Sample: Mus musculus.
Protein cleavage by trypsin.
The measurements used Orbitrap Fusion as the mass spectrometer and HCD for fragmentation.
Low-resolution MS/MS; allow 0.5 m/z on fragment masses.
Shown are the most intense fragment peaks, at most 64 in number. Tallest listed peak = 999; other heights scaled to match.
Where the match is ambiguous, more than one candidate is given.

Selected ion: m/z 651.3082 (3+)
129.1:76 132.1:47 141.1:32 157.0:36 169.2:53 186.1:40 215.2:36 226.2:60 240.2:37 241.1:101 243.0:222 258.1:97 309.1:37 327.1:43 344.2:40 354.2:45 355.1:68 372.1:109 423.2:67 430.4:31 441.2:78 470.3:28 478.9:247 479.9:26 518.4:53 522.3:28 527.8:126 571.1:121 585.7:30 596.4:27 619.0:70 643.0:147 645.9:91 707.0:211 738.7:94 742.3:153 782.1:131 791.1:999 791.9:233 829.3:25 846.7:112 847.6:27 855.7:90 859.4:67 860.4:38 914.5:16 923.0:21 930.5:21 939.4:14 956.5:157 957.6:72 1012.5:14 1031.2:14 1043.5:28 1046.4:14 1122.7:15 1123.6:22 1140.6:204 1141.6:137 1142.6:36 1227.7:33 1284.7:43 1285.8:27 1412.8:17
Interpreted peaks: 518.4 [y4] | 859.4 [y7 +PED] | 430.4 [y7++] | 956.5 [y8 +P] | 478.9 [y8++] | 1043.5 [y9 +S] | 1140.6 [y10 +P] | 571.1 [y10++] | 1227.7 [y11 +S] | 1284.7 [y12 +G] | 643.0 [y12++] | 1412.8 [y14 +GA] | 707.0 [y14++] | 742.3 [y15++ +A] | 791.1 [y16++ +P] | 527.8 [y16+++] | 855.7 [y17++ +E] | 243.0 [b3 +GGQ] | 372.1 [b4 +E] | 129.1 [y1-H2O] | 1123.6 [y10-NH3] | 782.1 [y16-H2O++] | 354.2 [b4-H2O] | 355.1 [b4-NH3] | 215.2 [a3] | 441.2 [a5] | 846.7 [y17-H2O++ or y17-NH3++] | 860.4 [y7 M+1] | 957.6 [y8 M+1] | 1141.6 [y10 M+1] | 1285.8 [y12 M+1]
Candidate sequences:
* GGQEPAGAGSPSPPEDRNTK (confident)
Precursor mass error: -0.2 ppm
Explained intensity: 72%
Bonds covered: 11 of 19
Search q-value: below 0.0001
Protein match: Protocadherin 1 (Pcdh1, F7BJK1)
Residues: 1001-1020